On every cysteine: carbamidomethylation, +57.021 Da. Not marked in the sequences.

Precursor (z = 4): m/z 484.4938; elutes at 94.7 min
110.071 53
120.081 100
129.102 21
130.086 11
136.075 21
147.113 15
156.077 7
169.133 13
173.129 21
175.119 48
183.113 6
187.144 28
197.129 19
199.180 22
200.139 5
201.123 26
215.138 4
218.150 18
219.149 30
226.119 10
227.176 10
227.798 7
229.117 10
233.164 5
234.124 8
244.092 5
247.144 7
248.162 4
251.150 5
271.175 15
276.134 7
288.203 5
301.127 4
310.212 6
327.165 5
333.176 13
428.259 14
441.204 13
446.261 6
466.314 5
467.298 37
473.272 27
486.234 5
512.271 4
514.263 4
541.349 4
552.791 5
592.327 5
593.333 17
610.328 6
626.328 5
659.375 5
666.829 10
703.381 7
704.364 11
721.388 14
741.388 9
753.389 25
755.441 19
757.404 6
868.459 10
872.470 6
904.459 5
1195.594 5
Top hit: VENFIHYQFFHPQTK
Reliability: 0.99
Other candidates: none
PTMs: none
Formula: C93H127N23O23
Calculated mass: 1933.9475 Da
Mass error: -0.7 ppm
Intensity explained: 37%
Cleavages seen: 9 of 14
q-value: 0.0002
Observed mass: 1933.946 Da
Fragment assignments: 110.07 (imm(H)), 120.08 (imm(F)), 129.10 (y1-H2O), 130.09 (y1-NH3), 136.08 (imm(Y)), 147.11 (y1), 201.12 (a2), 229.12 (b2), 248.16 (y2), 327.17 (internal PQT), 473.27 (y4), 592.33 (y5-H2O), 610.33 (y5), 666.83 (y10^2), 757.40 (y6), 904.46 (y7), 1195.59 (y9)

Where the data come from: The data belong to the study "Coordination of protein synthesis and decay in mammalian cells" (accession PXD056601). Sample from Mus musculus. Peptides were generated by digestion with trypsin. Instrument = Orbitrap Exploris 480; fragmentation = HCD.